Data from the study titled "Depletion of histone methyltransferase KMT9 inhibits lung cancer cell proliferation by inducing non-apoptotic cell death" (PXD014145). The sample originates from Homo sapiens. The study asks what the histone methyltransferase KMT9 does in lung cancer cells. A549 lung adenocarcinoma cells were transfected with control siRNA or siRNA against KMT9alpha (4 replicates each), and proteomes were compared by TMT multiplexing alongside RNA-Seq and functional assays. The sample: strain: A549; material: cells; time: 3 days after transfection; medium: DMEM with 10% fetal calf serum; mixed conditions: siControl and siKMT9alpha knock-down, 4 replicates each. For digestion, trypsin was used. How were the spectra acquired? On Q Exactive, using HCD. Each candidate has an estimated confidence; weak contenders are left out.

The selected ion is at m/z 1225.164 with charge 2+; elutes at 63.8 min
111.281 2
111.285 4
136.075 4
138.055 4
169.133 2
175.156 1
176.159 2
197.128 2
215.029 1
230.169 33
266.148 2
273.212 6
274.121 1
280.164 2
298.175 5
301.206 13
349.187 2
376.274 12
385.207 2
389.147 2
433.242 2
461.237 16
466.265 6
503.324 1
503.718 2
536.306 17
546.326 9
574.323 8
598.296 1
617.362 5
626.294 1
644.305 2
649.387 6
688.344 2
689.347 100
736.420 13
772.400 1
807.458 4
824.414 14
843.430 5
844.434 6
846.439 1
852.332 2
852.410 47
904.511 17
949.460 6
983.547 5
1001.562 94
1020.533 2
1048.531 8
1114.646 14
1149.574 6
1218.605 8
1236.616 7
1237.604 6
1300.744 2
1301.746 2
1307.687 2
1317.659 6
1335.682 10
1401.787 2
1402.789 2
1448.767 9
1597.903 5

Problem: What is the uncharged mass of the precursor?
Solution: Mass (neutral) 2448.313 Da, computed as (m/z − 1.00728) × 2.

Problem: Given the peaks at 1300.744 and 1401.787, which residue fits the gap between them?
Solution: Observed 101.043, residue mass 101.048, matched to threonine (T).

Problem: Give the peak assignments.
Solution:
376.274 y1
536.306 y2
649.387 y3
736.420 y4
807.458 y5
904.511 y6
1001.562 y7
1114.646 y8
1300.744 y10
1401.787 y11
1597.903 y13
301.206 b1
461.237 b2
574.323 b3
689.347 b4
852.410 b5
949.460 b6
1048.531 b7
1149.574 b8
1236.616 b9
1335.682 b10
1448.767 b11
983.547 y7-H2O
1218.605 b9-H2O
1317.659 b10-H2O
273.212 a1
433.242 a2
546.326 a3
824.414 a5
1020.533 a7
1307.687 a10
169.133 internal PV-CO
197.128 internal PV
266.148 internal PPA
274.121 internal C(cam)L
280.164 internal PVT-H2O
298.175 internal PVT
385.207 internal PVTS
389.147 internal C(cam)LD
466.265 internal PPASL
626.294 internal PPASLC(cam)
136.075 imm Y
230.169 tag ion
1301.746 y10 iso1
1402.789 y11 iso1

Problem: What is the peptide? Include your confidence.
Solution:
1. (tmt)-AC(cam)LDYPVTSVLPPASLC(cam)K(tmt) - 99%

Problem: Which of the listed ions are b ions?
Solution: b1, b2, b3, b4, b5, b6, b7, b8, b9, b10 and b11.

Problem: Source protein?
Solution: Pituitary tumor-transforming gene 1 protein-interacting protein (PTTG1IP, P53801), residues 65 to 82.

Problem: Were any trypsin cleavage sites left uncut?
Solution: Zero.